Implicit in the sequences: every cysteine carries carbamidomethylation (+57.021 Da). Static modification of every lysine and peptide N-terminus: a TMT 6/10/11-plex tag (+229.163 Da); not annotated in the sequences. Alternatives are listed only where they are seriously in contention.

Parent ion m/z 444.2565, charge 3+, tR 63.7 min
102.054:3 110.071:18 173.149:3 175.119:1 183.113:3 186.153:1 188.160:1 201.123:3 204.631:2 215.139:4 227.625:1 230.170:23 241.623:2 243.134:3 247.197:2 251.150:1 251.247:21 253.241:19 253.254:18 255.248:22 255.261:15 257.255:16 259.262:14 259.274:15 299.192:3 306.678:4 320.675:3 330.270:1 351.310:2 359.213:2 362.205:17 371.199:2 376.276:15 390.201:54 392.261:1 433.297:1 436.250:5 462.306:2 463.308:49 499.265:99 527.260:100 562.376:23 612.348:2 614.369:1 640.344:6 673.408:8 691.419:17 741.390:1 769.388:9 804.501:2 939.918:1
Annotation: y1+ +K = 376.276, y2+ +S = 463.308, y3+ +V = 562.376, y4+ +E = 691.419, y5+ +L = 804.501, b1+ +C = 390.201, b2+ +H = 527.260, b3+ +L = 640.344, b3++ = 320.675, b4+ +E = 769.388, y4-H2O+ = 673.408, a1+ = 362.205, a2+ = 499.265, a3+ = 612.348, a4+ = 741.390, int LE-CO = 215.139, int LE = 243.134, int HL = 251.150, immonium E = 102.054, immonium H = 110.071, cleaved tag = 230.170
Top hit: CHLEVSK [secure]
PTMs: only the fixed ones
Precursor error: -0.3 ppm
Share of listed intensity explained: 71%
Bonds covered: 6 of 6
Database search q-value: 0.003
Neutral mass: 1329.748 Da

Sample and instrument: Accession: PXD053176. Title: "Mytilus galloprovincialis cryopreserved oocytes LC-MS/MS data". The sample was prepared from Mytilus galloprovincialis. Recorded for this sample: material: oocytes; multiplexed conditions: seawater control, DMSO 1.5 M, ethylene glycol 1.5 M, each cryoprotectant with flash freezing or monitored slow freezing; fraction: 4. The peptides come from proteins digested with trypsin. Instrument for these spectra: LTQ Orbitrap Elite.